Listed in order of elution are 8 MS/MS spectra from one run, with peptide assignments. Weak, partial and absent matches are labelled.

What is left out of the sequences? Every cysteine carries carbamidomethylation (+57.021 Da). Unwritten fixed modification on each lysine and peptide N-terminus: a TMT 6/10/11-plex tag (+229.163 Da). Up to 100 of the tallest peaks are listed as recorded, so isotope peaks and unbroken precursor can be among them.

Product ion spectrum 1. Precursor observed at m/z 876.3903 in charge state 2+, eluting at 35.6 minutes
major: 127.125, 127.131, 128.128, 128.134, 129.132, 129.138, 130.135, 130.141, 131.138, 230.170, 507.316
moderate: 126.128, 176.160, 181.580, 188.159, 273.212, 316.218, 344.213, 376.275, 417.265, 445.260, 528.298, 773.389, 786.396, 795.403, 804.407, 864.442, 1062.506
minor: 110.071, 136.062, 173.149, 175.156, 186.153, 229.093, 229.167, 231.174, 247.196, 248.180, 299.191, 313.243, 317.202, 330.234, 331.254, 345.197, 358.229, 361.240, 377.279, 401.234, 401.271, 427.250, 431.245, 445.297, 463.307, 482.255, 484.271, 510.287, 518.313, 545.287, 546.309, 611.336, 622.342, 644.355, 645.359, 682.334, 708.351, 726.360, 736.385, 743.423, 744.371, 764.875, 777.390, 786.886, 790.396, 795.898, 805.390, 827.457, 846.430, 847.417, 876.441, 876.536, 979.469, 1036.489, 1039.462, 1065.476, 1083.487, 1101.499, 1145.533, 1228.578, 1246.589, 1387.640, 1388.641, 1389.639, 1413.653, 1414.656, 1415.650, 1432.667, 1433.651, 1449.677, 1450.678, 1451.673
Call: NTT(+79.97)M(+15.99)DQNDMK
Certainty: 98%
Other possibilities: none found
Molecular formula: C61[13C]8H117N16[15N]2O28PS2; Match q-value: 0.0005; Taxon: Plasmodium falciparum; Precursor neutral mass: 1750.766 Da
Annotated peaks: tag reporter 126.128, tag reporter 127.125, tag reporter 127.131, tag reporter 128.128, tag reporter 128.134, tag reporter 129.132, tag reporter 129.138, tag reporter 130.135, tag reporter 130.141, tag reporter 131.138, whole tag 230.170, whole tag isotope 231.174, a1 316.218, b1 344.213, y1 376.275, y1 isotope 377.279, a2 417.265, b2-H2O 427.250, b2 445.260, y2 507.316, b3-H3PO4 528.298, y3 622.342, y4 736.385, y5-H2O 846.430, y5-NH3 847.417, y5 864.442, y6 979.469, y7-CH4SO 1062.506

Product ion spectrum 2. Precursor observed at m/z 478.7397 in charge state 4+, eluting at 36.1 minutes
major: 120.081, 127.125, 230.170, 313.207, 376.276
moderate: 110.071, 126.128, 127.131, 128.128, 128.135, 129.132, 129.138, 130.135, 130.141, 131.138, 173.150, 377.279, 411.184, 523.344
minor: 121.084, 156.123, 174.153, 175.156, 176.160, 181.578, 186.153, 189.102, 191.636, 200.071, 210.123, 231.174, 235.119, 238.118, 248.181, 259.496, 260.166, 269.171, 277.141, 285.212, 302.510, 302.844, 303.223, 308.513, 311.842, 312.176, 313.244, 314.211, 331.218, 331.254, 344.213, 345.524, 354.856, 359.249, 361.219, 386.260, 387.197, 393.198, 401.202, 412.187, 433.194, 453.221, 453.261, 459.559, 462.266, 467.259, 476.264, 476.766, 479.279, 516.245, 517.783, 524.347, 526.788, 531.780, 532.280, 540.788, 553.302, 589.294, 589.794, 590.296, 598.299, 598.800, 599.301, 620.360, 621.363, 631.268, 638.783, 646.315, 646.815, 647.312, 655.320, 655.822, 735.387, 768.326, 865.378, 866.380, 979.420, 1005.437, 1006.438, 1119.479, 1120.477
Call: T(+79.97)PHRTEEDNFK
Certainty: 98%
Other possibilities: none found
Molecular formula: C74[13C]8H129N20[15N]2O28P; Taxon: Plasmodium falciparum; Precursor neutral mass: 1910.930 Da
Annotated peaks: imm(H) 110.071, imm(F) 120.081, imm(F) isotope 121.084, tag reporter 126.128, tag reporter 127.125, tag reporter 127.131, tag reporter 128.128, tag reporter 128.135, tag reporter 129.132, tag reporter 129.138, tag reporter 130.135, tag reporter 130.141, tag reporter 131.138, whole tag 230.170, whole tag isotope 231.174, internal PH 235.119, y1-NH3 359.249, y1 376.276, y1 isotope 377.279, internal RTE 387.197, b4 2+ 401.202, b1 411.184, b1 isotope 412.187, b6-H3PO4 2+ 467.259, b6 2+ 516.245, y2 523.344, y2 isotope 524.347, b7-H3PO4 2+ 531.780, b7-H3PO4 2+ isotope 532.280, b8-H3PO4 2+ 589.294, b8-H3PO4 2+ isotope 589.794, b8-H3PO4 2+ 2nd isotope 590.296, y3-NH3 620.360, y3-NH3 isotope 621.363, b9-H3PO4 2+ 646.315, b9-H3PO4 2+ isotope 646.815, b9-H3PO4 2+ 2nd isotope 647.312, y4-NH3 735.387

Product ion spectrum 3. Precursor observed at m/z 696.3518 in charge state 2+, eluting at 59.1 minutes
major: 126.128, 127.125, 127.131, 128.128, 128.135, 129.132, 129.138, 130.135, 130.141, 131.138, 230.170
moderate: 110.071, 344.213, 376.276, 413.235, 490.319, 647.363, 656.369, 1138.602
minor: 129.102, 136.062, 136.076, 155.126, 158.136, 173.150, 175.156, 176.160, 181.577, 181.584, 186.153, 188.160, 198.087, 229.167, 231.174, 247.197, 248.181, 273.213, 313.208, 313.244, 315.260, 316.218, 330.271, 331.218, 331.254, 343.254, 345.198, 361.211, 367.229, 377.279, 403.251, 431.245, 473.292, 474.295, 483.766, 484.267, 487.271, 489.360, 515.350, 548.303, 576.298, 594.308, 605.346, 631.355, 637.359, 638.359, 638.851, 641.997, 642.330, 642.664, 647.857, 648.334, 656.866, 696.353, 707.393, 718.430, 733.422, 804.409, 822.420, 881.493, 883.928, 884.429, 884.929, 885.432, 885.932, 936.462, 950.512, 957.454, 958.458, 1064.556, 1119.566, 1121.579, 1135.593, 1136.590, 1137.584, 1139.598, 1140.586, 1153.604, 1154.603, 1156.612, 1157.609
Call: NS(+79.97)YLDNK
Certainty: 99%
Other possibilities: none found
Molecular formula: C52[13C]8H97N12[15N]2O21P; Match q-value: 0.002; Taxon: Plasmodium falciparum; Precursor neutral mass: 1390.689 Da
Annotated peaks: tag reporter 126.128, tag reporter 127.125, tag reporter 127.131, tag reporter 128.128, tag reporter 128.135, tag reporter 129.132, tag reporter 129.138, tag reporter 130.135, tag reporter 130.141, tag reporter 131.138, imm(Y) 136.076, whole tag 230.170, whole tag isotope 231.174, a1 316.218, b1 344.213, y1 376.276, y1 isotope 377.279, b2-H3PO4 413.235, y2-NH3 473.292, y2 490.319, b3-H3PO4 576.298, y3 605.346, parent-H3PO4 2+ 647.363, parent 2+ 696.353, y4 718.430, b5-H3PO4 804.409, y5 881.493, y6-H3PO4 950.512

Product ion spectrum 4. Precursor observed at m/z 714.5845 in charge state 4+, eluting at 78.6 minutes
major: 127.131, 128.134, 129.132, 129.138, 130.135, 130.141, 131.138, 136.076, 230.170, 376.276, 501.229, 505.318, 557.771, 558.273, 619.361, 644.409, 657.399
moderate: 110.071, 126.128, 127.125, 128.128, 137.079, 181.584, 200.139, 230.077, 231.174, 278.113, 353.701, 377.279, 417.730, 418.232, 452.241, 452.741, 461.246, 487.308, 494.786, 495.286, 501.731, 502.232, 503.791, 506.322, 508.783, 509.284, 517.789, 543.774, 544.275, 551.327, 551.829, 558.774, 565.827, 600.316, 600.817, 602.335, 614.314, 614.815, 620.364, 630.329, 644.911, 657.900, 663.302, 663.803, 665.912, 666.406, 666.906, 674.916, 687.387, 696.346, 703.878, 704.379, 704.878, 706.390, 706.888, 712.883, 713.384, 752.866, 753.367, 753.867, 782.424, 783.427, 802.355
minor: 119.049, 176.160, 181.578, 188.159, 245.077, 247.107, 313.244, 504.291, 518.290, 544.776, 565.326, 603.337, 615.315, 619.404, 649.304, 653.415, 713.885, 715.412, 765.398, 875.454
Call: HRNS(+79.97)QS(+79.97)IIYNINDEYNEK
Certainty: 99%
Other possibilities: none found
Molecular formula: C111[13C]8H187N31[15N]2O44P2; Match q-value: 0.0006; Taxon: Plasmodium falciparum; Precursor neutral mass: 2854.309 Da
Annotated peaks: imm(H) 110.071, tag reporter 126.128, tag reporter 127.125, tag reporter 127.131, tag reporter 128.128, tag reporter 128.134, tag reporter 129.132, tag reporter 129.138, tag reporter 130.135, tag reporter 130.141, tag reporter 131.138, imm(Y) 136.076, imm(Y) isotope 137.079, internal ND 230.077, whole tag 230.170, whole tag isotope 231.174, internal DE 245.077, internal YN 278.113, b4-H3PO4 2+ 353.701, y1 376.276, y1 isotope 377.279, b5-H3PO4 2+ 417.730, b5-H3PO4 2+ isotope 418.232, y2-H2O 487.308, b6-H3PO4 2+ 501.229, b6-H3PO4 2+ isotope 501.731, b6-H3PO4 2+ 2nd isotope 502.232, y2 505.318, y2 isotope 506.322, b7-H3PO4 2+ 557.771, b7-H3PO4 2+ isotope 558.273, b7-H3PO4 2+ 2nd isotope 558.774, y3-NH3 602.335, y3-NH3 isotope 603.337, b8-H3PO4 2+ 614.314, b8-H3PO4 2+ isotope 614.815, b8-H3PO4 2+ 2nd isotope 615.315, y3 619.361, y3 isotope 620.364, b8 2+ 663.302, b8 2+ isotope 663.803, b4-H3PO4 706.390, b10-H3PO4 2+ 752.866, b10-H3PO4 2+ isotope 753.367, b10-H3PO4 2+ 2nd isotope 753.867, y4-NH3 765.398, y4 782.424, y4 isotope 783.427

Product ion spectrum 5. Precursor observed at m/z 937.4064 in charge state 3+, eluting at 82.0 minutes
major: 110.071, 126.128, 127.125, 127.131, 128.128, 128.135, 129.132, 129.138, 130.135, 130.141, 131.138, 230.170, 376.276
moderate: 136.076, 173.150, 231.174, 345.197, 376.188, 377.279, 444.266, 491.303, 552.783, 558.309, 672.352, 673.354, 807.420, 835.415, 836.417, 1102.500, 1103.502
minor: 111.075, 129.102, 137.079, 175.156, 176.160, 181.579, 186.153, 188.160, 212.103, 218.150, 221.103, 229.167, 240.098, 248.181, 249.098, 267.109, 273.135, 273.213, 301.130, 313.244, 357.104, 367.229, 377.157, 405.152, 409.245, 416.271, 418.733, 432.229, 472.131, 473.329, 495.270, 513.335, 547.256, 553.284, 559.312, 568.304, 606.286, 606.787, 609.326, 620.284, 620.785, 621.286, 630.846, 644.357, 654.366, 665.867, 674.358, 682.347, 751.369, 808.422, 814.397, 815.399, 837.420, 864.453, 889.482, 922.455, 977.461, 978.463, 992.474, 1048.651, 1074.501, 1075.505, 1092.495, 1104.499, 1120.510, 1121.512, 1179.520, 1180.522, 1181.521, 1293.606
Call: DVNNYSS(+79.97)EHYLSDYCYDK
Certainty: 60%
Other possibilities: DVNNYSSEHY(+79.97)LSDYCYDK (confidence 25%); DVNNYS(+79.97)SEHYLSDYCYDK (confidence 10%)
Taxon: Plasmodium falciparum; Precursor neutral mass: 2809.197 Da
Annotated peaks (best match): imm(H) 110.071, imm(H) isotope 111.075, tag reporter 126.128, tag reporter 127.125, tag reporter 127.131, tag reporter 128.128, tag reporter 128.135, tag reporter 129.132, tag reporter 129.138, tag reporter 130.135, tag reporter 130.141, tag reporter 131.138, imm(Y) 136.076, imm(Y) isotope 137.079, whole tag 230.170, whole tag isotope 231.174, b1 345.197, y1 376.276, y1 isotope 377.279, a2 416.271, b2 444.266, y2 491.303, b3 558.309, b3 isotope 559.312, a4 644.357, y3 654.366, b4 672.352, b4 isotope 673.354, b4 2nd isotope 674.358, a5 807.420, a5 isotope 808.422, y4 814.397, y4 isotope 815.399, b5 835.415, b5 isotope 836.417, b5 2nd isotope 837.420, b6 922.455, y5 977.461, y5 isotope 978.463, y6 1092.495, b8-H3PO4 1120.510, b8-H3PO4 isotope 1121.512, y7 1179.520, y7 isotope 1180.522, y7 2nd isotope 1181.521

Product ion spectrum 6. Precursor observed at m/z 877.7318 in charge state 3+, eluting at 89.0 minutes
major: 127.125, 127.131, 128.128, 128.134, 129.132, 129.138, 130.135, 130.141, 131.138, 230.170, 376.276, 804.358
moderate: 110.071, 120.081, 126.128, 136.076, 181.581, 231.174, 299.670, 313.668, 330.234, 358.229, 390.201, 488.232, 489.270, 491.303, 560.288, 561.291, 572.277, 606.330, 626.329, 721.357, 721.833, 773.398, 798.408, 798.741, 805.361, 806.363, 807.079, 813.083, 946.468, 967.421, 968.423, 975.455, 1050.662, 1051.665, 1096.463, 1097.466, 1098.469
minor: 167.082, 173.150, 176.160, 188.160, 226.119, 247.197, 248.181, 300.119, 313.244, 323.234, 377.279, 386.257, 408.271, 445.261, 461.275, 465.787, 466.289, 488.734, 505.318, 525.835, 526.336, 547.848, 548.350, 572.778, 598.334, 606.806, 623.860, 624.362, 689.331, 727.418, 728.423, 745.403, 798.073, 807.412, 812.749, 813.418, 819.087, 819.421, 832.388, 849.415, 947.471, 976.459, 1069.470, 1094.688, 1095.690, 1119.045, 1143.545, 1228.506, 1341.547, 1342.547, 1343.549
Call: QSDEDYEMNPS(+79.97)ITS(+79.97)LRK
Certainty: 65%
Other possibilities: QSDEDYEMNPSIT(+79.97)S(+79.97)LRK (confidence 25%)
Taxon: Plasmodium falciparum; Precursor neutral mass: 2630.174 Da
Annotated peaks (best match): tag reporter 126.128, tag reporter 127.125, tag reporter 127.131, tag reporter 128.128, tag reporter 128.134, tag reporter 129.132, tag reporter 129.138, tag reporter 130.135, tag reporter 130.141, tag reporter 131.138, imm(Y) 136.076, whole tag 230.170, whole tag isotope 231.174, y3 2+ 323.234, a1 330.234, b1 358.229, y1 376.276, y1 isotope 377.279, y5-H3PO4 2+ 408.271, b2 445.261, b3 560.288, b3 isotope 561.291, b4 689.331, b5 804.358, b5 isotope 805.361, b5 2nd isotope 806.363, b6 967.421, b6 isotope 968.423, b7 1096.463, b7 isotope 1097.466, b7 2nd isotope 1098.469, b9 1341.547, b9 isotope 1342.547, b9 2nd isotope 1343.549

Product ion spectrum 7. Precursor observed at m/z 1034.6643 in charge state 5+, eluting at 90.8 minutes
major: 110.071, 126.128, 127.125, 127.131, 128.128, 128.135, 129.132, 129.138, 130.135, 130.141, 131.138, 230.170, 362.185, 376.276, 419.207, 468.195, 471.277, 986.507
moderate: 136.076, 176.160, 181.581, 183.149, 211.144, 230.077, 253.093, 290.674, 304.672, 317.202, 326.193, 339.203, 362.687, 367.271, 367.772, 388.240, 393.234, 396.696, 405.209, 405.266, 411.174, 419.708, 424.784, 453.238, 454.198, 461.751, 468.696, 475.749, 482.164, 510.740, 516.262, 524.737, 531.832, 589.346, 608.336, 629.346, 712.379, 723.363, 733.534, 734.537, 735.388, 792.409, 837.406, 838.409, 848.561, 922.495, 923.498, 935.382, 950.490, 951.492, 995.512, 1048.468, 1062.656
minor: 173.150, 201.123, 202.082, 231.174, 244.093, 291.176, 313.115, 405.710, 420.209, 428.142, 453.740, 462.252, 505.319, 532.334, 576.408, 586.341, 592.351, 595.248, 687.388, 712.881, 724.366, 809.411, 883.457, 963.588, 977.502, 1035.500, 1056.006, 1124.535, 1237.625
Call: SAT(+79.97)HDNIPIQSNDQENYDIDDDIHDNDINDMDDVDDKK
Certainty: 90%
Other possibilities: none found
Molecular formula: C202[13C]12H330N54[15N]3O87PS; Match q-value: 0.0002; Taxon: Plasmodium falciparum; Precursor neutral mass: 5168.285 Da
Annotated peaks: imm(H) 110.071, tag reporter 126.128, tag reporter 127.125, tag reporter 127.131, tag reporter 128.128, tag reporter 128.135, tag reporter 129.132, tag reporter 129.138, tag reporter 130.135, tag reporter 130.141, tag reporter 131.138, imm(Y) 136.076, internal IP-CO 183.149, internal SN 202.082, internal IP 211.144, internal DN 230.077, whole tag 230.170, whole tag isotope 231.174, internal DQ 244.093, internal HD 253.093, b4-H3PO4 2+ 304.672, b1 317.202, internal PIQ 339.203, b5-H3PO4 2+ 362.185, b5-H3PO4 2+ isotope 362.687, y2 2+ 367.271, y2 2+ isotope 367.772, y1 376.276, b2 388.240, y6 3+ 393.234, b5 2+ 411.174, b6-H3PO4 2+ 419.207, b6-H3PO4 2+ isotope 419.708, b6-H3PO4 2+ 2nd isotope 420.209, y3 2+ 424.784, b6 2+ 468.195, b6 2+ isotope 468.696, b3-H3PO4 471.277, b7-H3PO4 2+ 475.749, internal HDND 482.164, b7 2+ 524.737, y5 2+ 531.832, y5 2+ isotope 532.334, y6 2+ 589.346, b4-H3PO4 608.336, internal VDDK 687.388, y8 2+ 712.379, y8 2+ isotope 712.881, b5-H3PO4 723.363, b5-H3PO4 isotope 724.366, y2 733.534, y2 isotope 734.537, b6-H3PO4 837.406, b6-H3PO4 isotope 838.409, y3 848.561, y11 2+ 883.457, b6 935.382, b7-H3PO4 950.490, b7-H3PO4 isotope 951.492, y4 963.588, b7 1048.468, y5 1062.656

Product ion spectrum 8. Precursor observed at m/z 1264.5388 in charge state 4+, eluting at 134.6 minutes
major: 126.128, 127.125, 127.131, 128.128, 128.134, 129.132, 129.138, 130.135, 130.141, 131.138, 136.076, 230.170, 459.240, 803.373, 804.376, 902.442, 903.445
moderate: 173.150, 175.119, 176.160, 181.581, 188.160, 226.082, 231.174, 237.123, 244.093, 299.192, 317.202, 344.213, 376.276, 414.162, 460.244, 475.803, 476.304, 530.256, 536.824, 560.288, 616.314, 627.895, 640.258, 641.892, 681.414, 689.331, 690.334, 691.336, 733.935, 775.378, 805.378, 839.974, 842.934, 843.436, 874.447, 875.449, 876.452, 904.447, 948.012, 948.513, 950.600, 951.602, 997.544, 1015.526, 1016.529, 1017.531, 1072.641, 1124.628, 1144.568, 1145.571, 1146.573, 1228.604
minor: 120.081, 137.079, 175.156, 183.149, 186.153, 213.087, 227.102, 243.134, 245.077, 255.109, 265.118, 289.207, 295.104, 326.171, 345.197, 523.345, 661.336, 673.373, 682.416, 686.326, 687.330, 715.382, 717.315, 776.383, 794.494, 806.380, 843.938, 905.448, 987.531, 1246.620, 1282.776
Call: NDTENVIETYENNAS(+79.97)LNES(+79.97)NDEENEDEYYYDRIGTFK
Certainty: 20%
Other possibilities: NDTENVIETY(+79.97)ENNAS(+79.97)LNESNDEENEDEYYYDRIGTFK (confidence 10%); NDTENVIETY(+79.97)ENNASLNES(+79.97)NDEENEDEYYYDRIGTFK (confidence 10%); NDTENVIETYENNAS(+79.97)LNESNDEENEDEYY(+79.97)YDRIGTFK (confidence 5%)
Precursor neutral mass: 5054.126 Da
Annotated peaks (best match): imm(F) 120.081, tag reporter 126.128, tag reporter 127.125, tag reporter 127.131, tag reporter 128.128, tag reporter 128.134, tag reporter 129.132, tag reporter 129.138, tag reporter 130.135, tag reporter 130.141, tag reporter 131.138, imm(Y) 136.076, imm(Y) isotope 137.079, whole tag 230.170, whole tag isotope 231.174, b1 344.213, y1 376.276, b2 459.240, b2 isotope 460.244, y6 2+ 475.803, y6 2+ isotope 476.304, y2 523.345, b3 560.288, a4 661.336, y4 681.414, y4 isotope 682.416, b4 689.331, b4 isotope 690.334, b4 2nd isotope 691.336, a5 775.378, a5 isotope 776.383, y5 794.494, b5 803.373, b5 isotope 804.376, b5 2nd isotope 805.378, b5 3rd isotope 806.380, a6 874.447, a6 isotope 875.449, a6 2nd isotope 876.452, b6 902.442, b6 isotope 903.445, b6 2nd isotope 904.447, b6 3rd isotope 905.448, y6 950.600, y6 isotope 951.602, a7 987.531, b7 1015.526, b8 1144.568, b8 isotope 1145.571, b8 2nd isotope 1146.573

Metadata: The sample is from Plasmodium falciparum 3D7. Experimental condition: strain: 3D7 DiCre PP7-HA:loxP; material: schizonts (saponin-lysed parasite pellet); medium: RPMI 1640 with Albumax II in human erythrocytes; extract: SMOAC phosphopeptide enrichment, basic reversed-phase fractionation; tmt channels: vehicle (DMSO) vs rapamycin-induced PP7 disruption, 5 each; fraction: fraction 4. Protein cleavage by trypsin. The spectra come from Orbitrap Eclipse, and fragmentation was by HCD.